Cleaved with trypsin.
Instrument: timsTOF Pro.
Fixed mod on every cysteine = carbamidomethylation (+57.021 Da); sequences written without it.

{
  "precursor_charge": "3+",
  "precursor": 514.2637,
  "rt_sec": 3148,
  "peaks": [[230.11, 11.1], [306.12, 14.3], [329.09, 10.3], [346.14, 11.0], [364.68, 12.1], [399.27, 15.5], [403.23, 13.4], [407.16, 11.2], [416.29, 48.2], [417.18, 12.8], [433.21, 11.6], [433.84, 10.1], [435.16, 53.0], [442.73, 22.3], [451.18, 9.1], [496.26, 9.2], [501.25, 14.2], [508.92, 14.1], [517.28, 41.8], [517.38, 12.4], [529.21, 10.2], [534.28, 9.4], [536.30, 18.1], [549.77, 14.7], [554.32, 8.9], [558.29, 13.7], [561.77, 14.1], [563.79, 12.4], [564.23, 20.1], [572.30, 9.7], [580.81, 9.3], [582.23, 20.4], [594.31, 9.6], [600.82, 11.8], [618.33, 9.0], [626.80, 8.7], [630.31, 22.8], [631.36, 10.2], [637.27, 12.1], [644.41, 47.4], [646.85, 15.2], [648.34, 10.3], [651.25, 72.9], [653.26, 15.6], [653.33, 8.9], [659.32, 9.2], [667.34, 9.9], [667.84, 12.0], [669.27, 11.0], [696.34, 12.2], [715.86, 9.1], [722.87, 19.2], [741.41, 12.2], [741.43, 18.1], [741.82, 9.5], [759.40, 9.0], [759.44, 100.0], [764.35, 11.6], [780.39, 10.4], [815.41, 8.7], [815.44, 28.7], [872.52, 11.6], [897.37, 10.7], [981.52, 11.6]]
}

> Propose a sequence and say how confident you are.
(pyro)-QHGEFSIDEVIKR
Confidence: 99%

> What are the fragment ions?
416.29 is y3; 644.41 is y5; 759.44 is y6; 872.52 is y7; 618.33 is y10^2; 646.85 is y11^2; 306.12 is b3; 435.16 is b4; 582.23 is b5; 669.27 is b6; 897.37 is b8; 399.27 is y3-NH3; 741.43 is y6-H2O; 651.25 is b6-H2O; 764.35 is b7-H2O; 407.16 is a4